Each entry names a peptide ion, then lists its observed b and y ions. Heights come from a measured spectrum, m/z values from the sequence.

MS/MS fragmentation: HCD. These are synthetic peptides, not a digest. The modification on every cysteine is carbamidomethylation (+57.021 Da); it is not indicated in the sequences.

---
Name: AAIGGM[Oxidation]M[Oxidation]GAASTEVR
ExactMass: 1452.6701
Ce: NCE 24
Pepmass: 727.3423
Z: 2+
mz: [1279.566,1198.519,1180.497,1141.498,1084.476,950.407,937.441,863.375,792.338,790.405,733.384,721.301,691.824,664.279,662.347,656.305,599.763,591.310,571.252,542.742,517.244,504.278,469.224,403.230,370.208,313.187,274.187,256.166,175.119,143.081]
RelativeIntensity: [2,19,2,7,3,2,11,6,6,17,5,3,8,5,20,100,60,19,11,8,5,9,1,6,2,5,10,7,9,3]
ann: ["b14","y12","b13","y11","y10","b11","y9","b10","b9","y8","y7","b8","y14^2","b7","y6","y13^2","y12^2","y5","y11^2","y10^2","b6","y4","y9^2","y3","b5","b4","y2","b3","y1","b2"]

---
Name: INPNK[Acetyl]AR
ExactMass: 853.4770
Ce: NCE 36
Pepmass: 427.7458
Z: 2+
mz: [741.400,627.357,609.336,530.305,416.262,314.182,246.156,228.134,175.119]
RelativeIntensity: [9,100,2,37,15,25,7,9,19]
ann: ["y6","y5","b5","y4","y3","y5^2","y2","b2","y1"]

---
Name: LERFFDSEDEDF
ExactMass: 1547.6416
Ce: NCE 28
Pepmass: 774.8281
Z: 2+
mz: [1383.570,1306.522,1268.543,1139.500,1024.473,895.431,808.399,693.372,692.289,570.254,546.303,512.740,410.156,399.235,281.113,243.134,166.086]
RelativeIntensity: [51,5,53,100,75,29,99,43,5,20,14,8,5,23,79,10,79]
ann: ["b11","y10","b10","b9","b8","b7","b6","b5","b11^2","b9^2","b4","b8^2","y3","b3","y2","b2","y1"]

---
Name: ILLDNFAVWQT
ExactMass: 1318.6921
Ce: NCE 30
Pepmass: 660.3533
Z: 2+
mz: [1072.583,886.503,787.435,434.203,248.124,227.175,120.066]
RelativeIntensity: [20,38,28,46,66,100,68]
ann: ["b9","b8","b7","y3","y2","b2","y1"]

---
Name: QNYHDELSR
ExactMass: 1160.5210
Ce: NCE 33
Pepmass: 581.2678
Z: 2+
mz: [1033.470,987.417,919.427,787.301,756.363,658.258,619.305,543.231,517.239,504.278,460.217,406.172,378.685,375.235,262.151,243.109,175.119]
RelativeIntensity: [10,2,51,2,82,3,100,3,18,52,28,8,68,21,16,27,20]
ann: ["y8","b8","y7","b6","y6","b5","y5","b4","y8^2","y4","y7^2","b3","y6^2","y3","y2","b2","y1"]